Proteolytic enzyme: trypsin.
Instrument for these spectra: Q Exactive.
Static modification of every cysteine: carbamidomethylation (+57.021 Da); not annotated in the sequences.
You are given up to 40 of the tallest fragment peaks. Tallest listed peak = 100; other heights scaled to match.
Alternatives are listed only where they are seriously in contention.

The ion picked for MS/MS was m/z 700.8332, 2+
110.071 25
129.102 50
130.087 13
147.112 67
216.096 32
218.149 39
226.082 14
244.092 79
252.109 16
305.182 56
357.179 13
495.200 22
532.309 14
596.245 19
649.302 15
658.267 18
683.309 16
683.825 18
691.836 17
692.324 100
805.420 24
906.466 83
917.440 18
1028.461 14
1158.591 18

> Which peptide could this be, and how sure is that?
NENHTLCLNSAK
Estimated confidence: 0.99

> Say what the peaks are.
[(110.071, "imm. H"), (129.102, "y1-H2O"), (130.087, "y1-NH3"), (147.112, "y1"), (216.096, "a2"), (218.149, "y2"), (226.082, "b2-H2O"), (244.092, "b2"), (252.109, "int(NH)"), (305.182, "y3"), (495.200, "b4"), (532.309, "y5"), (596.245, "b5"), (691.836, "p-H2O++"), (692.324, "p-NH3++"), (805.420, "y7"), (906.466, "y8")]

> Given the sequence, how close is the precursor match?
Against the calculated m/z of 700.8330, the error is +0.3 ppm.

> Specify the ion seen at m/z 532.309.
Identity of m/z 532.309: y5 - the last 5 residues (LNSAK), charge 1+.